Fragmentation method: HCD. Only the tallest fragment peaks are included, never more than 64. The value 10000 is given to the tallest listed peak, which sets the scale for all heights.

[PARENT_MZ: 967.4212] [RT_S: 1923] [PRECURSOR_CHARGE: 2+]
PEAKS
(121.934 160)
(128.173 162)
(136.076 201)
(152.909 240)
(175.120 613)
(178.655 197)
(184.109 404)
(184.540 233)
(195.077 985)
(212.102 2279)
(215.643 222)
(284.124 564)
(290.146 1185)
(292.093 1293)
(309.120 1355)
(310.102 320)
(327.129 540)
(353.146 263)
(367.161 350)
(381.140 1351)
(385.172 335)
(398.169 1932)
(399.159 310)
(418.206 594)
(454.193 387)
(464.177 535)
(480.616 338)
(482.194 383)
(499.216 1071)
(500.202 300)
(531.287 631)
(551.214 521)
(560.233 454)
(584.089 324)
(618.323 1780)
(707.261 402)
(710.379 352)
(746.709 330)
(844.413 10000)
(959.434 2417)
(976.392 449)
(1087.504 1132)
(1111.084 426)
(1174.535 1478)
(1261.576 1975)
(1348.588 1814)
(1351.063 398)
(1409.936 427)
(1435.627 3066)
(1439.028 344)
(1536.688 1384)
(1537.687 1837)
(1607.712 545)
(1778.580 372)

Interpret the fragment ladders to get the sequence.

For precursor m/z 967.4212 and charge 2+: neutral mass 1932.828 Da.

y series, reading in from the C-terminus, initial value water plus a proton (19.018):
y1 175.120: +156.102 = R
y2 290.146: +115.026 = D
y3 418.206: +128.060 = Q
y4 531.287: +113.081 = L/I
y5 618.323: +87.036 = S
y7 844.413: +226.090 = a gap that fits E + P (order open)
y8 959.434: +115.021 = D
y9 1087.504: +128.070 = Q
y10 1174.535: +87.031 = S
y11 1261.576: +87.041 = S
y12 1348.588: +87.012 = S
y13 1435.627: +87.039 = S
y14 1536.688: +101.061 = T
y15 1607.712: +71.024 = A
MH+ - last y ion: 326.12 = a mass that would fit Y + Y

b series from the N-terminal end, starting value H+ (1.007):
b2 212.102: +211.095 = a gap that fits N + P (order open)
b3 327.129: +115.027 = a mass that would fit D
b4 398.169: +71.040 = A
b5 499.216: +101.047 = T

These singly charged ions give only part of the sequence: {211.095}{115.027}ATSSSSQD{226.090}SLQDR. I and L are not distinguished.

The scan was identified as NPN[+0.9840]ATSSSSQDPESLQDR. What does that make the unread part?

211.095: NP, 211.096 by calculation
115.027: N[+0.9840], 115.027 by calculation
226.090: PE, 226.095 by calculation
Calculated mass 1932.830 Da; observed 1932.828 Da.

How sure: 0.98
Marked peaks:
- y1, 175.120
- a2, 184.109
- b2-NH3, 195.077
- b2, 212.102
- int(PN[+0.9840]A), 284.124
- y2, 290.146
- b3-H2O, 309.120
- b3-NH3, 310.102
- b3, 327.129
- b4-NH3, 381.140
- int(PN[+0.9840]AT), 385.172
- b4, 398.169
- y3, 418.206
- b5-NH3, 482.194
- b5, 499.216
- y4, 531.287
- y5, 618.323
- y7, 844.413
- y8, 959.434
- y9, 1087.504
- y10, 1174.535
- y11, 1261.576
- y12, 1348.588
- y13, 1435.627
- y14, 1536.688
- y14 iso1, 1537.687
- y15, 1607.712